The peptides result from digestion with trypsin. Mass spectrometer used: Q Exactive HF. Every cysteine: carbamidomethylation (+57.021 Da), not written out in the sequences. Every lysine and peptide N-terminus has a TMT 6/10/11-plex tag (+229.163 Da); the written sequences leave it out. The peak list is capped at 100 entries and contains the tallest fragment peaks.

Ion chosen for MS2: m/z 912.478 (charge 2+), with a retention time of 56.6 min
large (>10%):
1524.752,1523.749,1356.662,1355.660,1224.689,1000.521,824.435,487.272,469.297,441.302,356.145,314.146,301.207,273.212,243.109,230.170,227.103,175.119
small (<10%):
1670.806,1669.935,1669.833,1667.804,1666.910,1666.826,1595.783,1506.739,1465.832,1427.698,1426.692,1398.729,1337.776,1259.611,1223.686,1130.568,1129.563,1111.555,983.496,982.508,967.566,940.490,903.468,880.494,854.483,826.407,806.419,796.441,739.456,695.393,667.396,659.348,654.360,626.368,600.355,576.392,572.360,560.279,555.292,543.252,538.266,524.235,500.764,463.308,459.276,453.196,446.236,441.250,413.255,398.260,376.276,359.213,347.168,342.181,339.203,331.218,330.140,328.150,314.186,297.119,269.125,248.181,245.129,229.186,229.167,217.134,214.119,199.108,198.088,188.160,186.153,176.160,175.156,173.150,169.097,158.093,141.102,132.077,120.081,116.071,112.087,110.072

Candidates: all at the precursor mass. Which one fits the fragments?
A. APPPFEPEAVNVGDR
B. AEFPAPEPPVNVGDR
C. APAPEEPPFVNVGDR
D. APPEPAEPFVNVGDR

Candidate C. Matched b and y ions: 9 for A, 8 for B, 18 for C and 11 for D.

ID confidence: almost certain, 99%
Peak annotations: 230.170 is whole tag | 301.207 is b1 | 273.212 is a1 | 1000.521 is y9 | 175.119 is y1 | 469.297 is b3 | 824.435 is b6 | 1523.749 is y14 | 356.145 is internal PEE | 227.103 is internal PE | 441.302 is a3 | 1356.662 is y12 M+1 | 1355.660 is y12 | 398.260 is b2 | 500.764 is y9(2+) | 903.468 is y8 | 983.496 is y9-NH3 | 695.393 is b5 | 441.250 is internal PPFV | 342.181 is internal PPF | 199.108 is internal PE-CO | 141.102 is internal PA-CO | 169.097 is internal PA | 1130.568 is y10 M+1 | 158.093 is y1-NH3 | 1129.563 is y10 | 555.292 is internal PPFVN | 796.441 is a6 | 560.279 is y5 | 543.252 is y5-NH3 | 120.081 is imm F | 446.236 is y4 | 347.168 is y3 | 524.235 is internal PAPEE | 1427.698 is y13 M+1 | 654.360 is internal PPFVNV | 330.140 is y3-NH3 | 217.134 is internal PF-CO | 982.508 is y9-H2O | 112.087 is imm R-NH3 | 245.129 is internal PF | 667.396 is a5 | 659.348 is y6 | 806.419 is y7 | 1426.692 is y13 | 453.196 is internal PEEP | 214.119 is internal VN | 1111.555 is y10-H2O